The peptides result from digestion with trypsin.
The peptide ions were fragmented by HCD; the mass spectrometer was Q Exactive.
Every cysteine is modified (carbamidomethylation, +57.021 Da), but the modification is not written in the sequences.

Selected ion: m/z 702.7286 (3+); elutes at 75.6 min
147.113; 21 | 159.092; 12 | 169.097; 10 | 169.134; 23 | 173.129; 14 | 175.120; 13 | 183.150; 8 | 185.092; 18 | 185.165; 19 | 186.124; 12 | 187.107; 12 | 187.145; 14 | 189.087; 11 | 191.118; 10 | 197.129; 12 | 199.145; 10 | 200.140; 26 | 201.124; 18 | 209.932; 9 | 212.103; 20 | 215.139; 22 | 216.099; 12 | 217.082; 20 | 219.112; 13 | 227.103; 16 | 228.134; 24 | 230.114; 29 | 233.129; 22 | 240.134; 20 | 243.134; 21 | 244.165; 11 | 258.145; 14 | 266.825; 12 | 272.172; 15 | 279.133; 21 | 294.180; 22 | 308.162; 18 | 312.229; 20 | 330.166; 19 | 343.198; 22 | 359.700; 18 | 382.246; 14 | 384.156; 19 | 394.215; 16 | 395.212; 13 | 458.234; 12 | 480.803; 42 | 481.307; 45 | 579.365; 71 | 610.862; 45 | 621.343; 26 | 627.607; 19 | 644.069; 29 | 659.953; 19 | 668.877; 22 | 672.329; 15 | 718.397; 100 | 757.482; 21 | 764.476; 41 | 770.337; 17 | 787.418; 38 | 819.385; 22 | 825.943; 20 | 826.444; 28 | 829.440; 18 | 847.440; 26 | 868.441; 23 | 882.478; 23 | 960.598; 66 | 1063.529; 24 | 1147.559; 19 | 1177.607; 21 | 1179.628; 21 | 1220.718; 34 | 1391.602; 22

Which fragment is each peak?
175.120 [y1], 212.103 [b2-H2O], 230.114 [b2], 272.172 [y2], 330.166 [internal-IDT], 343.198 [b3], 382.246 [internal-PVGK], 480.803 [y9++], 481.307 [y9++ isotope], 579.365 [y5], 610.862 [y11++], 764.476 [y7], 825.943 [y15++], 826.444 [y15++ isotope], 868.441 [b8-H2O], 882.478 [y16++], 960.598 [y9], 1220.718 [y11]

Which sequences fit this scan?
1. QTIIDTVDPYPVGKPPLPR, probability 0.99

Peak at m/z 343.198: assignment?
m/z 343.198 is b3: the first 3 residues (QTI), charge 1+.

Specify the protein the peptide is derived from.
Rap guanine nucleotide exchange factor 2 (Rapgef2, A0A0A6YWG7), residues 140 to 158.

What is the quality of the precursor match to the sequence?
A theoretical m/z of 702.7246 puts the error at +5.6 ppm.

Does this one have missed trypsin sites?
No missed cleavages.